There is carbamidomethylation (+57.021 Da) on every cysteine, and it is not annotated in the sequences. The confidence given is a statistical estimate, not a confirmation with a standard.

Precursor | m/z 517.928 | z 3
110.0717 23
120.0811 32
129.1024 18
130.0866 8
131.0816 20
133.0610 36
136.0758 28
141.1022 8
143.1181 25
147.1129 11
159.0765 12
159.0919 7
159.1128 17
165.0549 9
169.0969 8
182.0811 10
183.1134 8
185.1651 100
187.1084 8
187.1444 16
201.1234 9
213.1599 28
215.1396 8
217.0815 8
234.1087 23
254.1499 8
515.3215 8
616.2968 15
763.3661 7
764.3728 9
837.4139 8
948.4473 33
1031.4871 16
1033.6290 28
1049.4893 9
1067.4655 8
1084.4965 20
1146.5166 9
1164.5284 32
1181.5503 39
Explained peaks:
m/z 133.06: y1+
m/z 234.11: y2+
m/z 1084.50: y9+
m/z 1181.55: y10+
m/z 213.16: b2+
m/z 217.08: y2-NH3+
m/z 1067.47: y9-NH3+
m/z 1164.53: y10-NH3+
m/z 185.17: a2+
m/z 131.08: internal SA-CO
m/z 141.10: internal AP-CO
m/z 159.08: internal SA
m/z 169.10: internal AP
m/z 183.11: internal LS-H2O
m/z 201.12: internal LS
m/z 616.30: internal PPHFH
m/z 763.37: internal PPHFHF
m/z 110.07: imm. H
m/z 120.08: imm. F
Call: VLSAPPHFHFGQTN (prob. 0.85)
Modified residues: none
Chemical formula: C72H102N20O19
Monoisotopic mass: 1550.7630 Da
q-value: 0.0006
Protein's organism: Mus musculus
Observed mass: 1550.762 Da

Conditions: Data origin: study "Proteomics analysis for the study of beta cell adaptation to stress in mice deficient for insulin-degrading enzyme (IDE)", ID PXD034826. Organism: Mus musculus. Experimental condition: strain: NOD; material: pancreatic islets. Peptides were generated by digestion with trypsin. Acquisition instrument: timsTOF. The peak lists were processed by MaxQuant, which moves fragments of known charge to their 1+ m/z.